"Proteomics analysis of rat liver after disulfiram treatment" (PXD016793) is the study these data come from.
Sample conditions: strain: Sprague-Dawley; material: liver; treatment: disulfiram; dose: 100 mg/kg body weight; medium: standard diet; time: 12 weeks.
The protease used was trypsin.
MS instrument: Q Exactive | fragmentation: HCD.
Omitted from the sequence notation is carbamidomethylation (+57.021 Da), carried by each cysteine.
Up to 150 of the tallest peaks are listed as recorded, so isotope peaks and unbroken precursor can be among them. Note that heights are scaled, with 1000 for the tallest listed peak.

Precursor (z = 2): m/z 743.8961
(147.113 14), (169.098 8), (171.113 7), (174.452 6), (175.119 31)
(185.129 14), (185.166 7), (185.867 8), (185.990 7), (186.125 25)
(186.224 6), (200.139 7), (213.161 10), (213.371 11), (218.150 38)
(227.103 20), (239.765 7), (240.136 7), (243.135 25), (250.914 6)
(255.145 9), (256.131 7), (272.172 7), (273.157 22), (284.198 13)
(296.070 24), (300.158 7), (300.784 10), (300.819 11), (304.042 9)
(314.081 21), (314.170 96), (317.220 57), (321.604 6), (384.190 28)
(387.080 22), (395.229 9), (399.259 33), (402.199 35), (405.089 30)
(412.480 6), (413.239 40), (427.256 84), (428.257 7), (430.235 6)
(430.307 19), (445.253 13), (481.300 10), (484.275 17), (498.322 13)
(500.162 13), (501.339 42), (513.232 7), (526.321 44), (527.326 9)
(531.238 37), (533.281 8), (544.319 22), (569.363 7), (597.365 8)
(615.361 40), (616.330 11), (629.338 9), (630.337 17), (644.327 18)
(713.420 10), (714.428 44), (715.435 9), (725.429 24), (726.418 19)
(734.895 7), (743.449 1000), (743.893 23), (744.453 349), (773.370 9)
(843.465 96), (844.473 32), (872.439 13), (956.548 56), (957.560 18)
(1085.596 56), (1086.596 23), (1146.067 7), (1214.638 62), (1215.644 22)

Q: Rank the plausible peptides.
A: SGKEEIEVAVQAAR (confident)

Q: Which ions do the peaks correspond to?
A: internal VA at 171.113 | y1 at 175.119 | internal GK at 186.125 | internal EI at 243.135 | b3-H2O at 255.145 | b3-NH3 at 256.131 | b3 at 273.157 | internal EVA at 300.158 | b4-H2O at 384.190 | b4 at 402.199 | internal IEVA at 413.239 | y4 at 445.253 | b5-H2O at 513.232 | b5 at 531.238 | y5 at 544.319 | y6 at 615.361 | a6 at 616.330 | b6 at 644.327 | y7 at 714.428 | y7 M+1 at 715.435 | p-H2O(2+) at 734.895 | p(2+) at 743.893 | b7 at 773.370 | y8 at 843.465 | y8 M+1 at 844.473 | b8 at 872.439 | y9 at 956.548 | y10 at 1085.596 | y10 M+1 at 1086.596 | y11 at 1214.638 | y11 M+1 at 1215.644

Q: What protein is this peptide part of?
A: 2-aminomuconic semialdehyde dehydrogenase (Aldh8a1, D3ZXY4), residues 42 to 55; number of other genes with the same peptide: 1.

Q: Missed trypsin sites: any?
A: 1 left uncut: after K3.

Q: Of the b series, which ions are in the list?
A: b3, b4, b5, b6, b7 and b8.

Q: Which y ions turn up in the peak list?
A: y1, y4, y5, y6, y7, y8, y9, y10 and y11.